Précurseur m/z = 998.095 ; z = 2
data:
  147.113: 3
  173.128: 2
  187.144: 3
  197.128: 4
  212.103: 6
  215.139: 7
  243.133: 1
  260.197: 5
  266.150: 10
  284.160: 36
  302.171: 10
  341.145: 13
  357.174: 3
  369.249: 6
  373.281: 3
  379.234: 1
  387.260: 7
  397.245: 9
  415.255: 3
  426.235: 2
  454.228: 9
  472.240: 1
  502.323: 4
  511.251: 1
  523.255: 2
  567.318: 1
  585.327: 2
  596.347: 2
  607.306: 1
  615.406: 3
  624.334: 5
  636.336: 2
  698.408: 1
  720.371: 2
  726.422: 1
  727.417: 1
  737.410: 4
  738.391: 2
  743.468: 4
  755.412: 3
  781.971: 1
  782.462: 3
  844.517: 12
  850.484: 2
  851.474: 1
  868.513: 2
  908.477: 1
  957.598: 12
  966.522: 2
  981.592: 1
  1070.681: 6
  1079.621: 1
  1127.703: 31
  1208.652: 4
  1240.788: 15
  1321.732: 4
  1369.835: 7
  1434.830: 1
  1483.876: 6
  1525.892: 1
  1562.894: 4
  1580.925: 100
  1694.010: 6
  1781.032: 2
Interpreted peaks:
147.113	y1
260.197	y2
373.281	y3
502.323	y4
615.406	y5
743.468	y6
844.517	y7
957.598	y8
1070.681	y9
1127.703	y10
1240.788	y11
1369.835	y12
1483.876	y13
1580.925	y14
1694.010	y15
1781.032	y16
215.139	b2
302.171	b3
415.255	b4
197.128	b2-H2O
284.160	b3-H2O
397.245	b4-H2O
908.477	b9-NH3
187.144	a2
387.260	a4
212.103	int PN
243.133	int EL
341.145	int PNE
357.174	int NEL
454.228	int LPNE
472.240	int TQLE
511.251	int PNELG
624.334	int PNELGL
Candidates, best first:
1) LTSLPNELGLLTQLEILK (0.99)
Backbone bonds with an ion: 16 of 17; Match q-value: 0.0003; Precursor neutral mass: 1994.175 Da

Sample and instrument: The specimen is from Arabidopsis thaliana. Conditions of this sample: strain: Col-0; material: root; treatment: biotin 150 µM, 1 h; extract: streptavidin pull-down of biotinylated proteins. Enzymatic digestion was performed using trypsin. MS used: Q Exactive HF. The peak lists were processed by MaxQuant, which moves fragments of known charge to their 1+ m/z.